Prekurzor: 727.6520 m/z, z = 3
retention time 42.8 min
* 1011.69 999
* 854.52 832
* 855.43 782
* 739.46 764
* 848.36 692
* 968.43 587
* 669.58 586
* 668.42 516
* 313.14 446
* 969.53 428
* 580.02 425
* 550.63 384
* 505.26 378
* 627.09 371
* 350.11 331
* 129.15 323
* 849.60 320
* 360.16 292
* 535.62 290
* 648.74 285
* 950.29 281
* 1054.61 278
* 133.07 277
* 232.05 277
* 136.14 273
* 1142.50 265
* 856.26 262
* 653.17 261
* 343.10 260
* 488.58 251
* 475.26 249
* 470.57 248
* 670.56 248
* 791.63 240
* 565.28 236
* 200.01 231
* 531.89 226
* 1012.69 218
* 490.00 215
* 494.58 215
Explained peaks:
- y5, 505.26
- y6, 668.42
- y7, 739.46
- y8, 854.52
- b9, 968.43
- y1-H2O, 129.15
- y17 3+ or b6, 627.09
- immonium Y, 136.14
- b9 isotope, 969.53
Rank 1: SDTEGHEVIC[+57.0215]AQDAYGDVSK (highly likely)
Modifications: carbamidomethylation on C10 | Monoisotopic mass: 2179.9328 Da | Mass error: +0.6 ppm | Backbone bonds with an ion: 5 of 19 | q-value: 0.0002 | From protein: Probable transcriptional regulatory protein Mchl_0946 (Mchl_0946, B7L273) | Taxon: Methylorubrum extorquens | Neutral mass: 2179.934 Da | Residues whose order the peaks leave open: S1-I9, C10-Q12, G16-K20

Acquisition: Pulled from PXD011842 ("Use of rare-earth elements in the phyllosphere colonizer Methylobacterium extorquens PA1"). Organism(s): Methylorubrum extorquens PA1. Conditions of this sample: strain: PA1; material: bacterial cells. The proteins were cleaved with trypsin. Instrument: Orbitrap Fusion, HCD. Low-resolution MS/MS; allow 0.5 m/z on fragment masses.